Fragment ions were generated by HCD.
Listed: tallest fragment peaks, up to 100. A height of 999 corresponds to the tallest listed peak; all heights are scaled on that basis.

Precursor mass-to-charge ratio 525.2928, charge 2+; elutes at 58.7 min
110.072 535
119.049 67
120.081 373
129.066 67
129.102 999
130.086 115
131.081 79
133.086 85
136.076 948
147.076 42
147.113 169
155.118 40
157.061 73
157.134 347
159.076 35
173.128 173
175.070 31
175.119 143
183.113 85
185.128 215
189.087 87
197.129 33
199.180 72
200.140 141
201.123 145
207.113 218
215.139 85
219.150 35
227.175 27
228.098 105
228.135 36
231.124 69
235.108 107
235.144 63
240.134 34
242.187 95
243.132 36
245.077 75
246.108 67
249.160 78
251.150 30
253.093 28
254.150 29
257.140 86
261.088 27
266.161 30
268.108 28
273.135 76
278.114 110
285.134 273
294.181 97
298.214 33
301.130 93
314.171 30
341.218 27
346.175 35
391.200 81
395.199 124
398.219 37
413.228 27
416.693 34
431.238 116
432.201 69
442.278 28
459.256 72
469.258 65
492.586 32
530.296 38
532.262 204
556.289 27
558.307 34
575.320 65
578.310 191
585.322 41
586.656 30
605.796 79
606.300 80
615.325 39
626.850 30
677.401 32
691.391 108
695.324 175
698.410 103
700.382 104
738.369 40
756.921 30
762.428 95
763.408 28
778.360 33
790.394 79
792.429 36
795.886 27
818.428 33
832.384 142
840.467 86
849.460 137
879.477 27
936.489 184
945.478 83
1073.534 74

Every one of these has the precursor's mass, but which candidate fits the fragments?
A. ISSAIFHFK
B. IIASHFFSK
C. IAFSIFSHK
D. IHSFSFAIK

A
Matches among the b and y ions: 9 for A, 4 for B, 3 for C and 5 for D.

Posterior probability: 0.99
Annotated peaks:
147.11 y1
294.18 y2
431.24 y3
578.31 y4
691.39 y5
762.43 y6
849.46 y7
936.49 y8
201.12 b2
129.10 y1-H2O
130.09 y1-NH3
413.23 y3-H2O
183.11 b2-H2O
173.13 a2
228.10 int. SSA-H2O
246.11 int. SSA
398.22 int. IFH
432.20 int. FHF
469.26 int. AIFH
110.07 immonium H
120.08 immonium F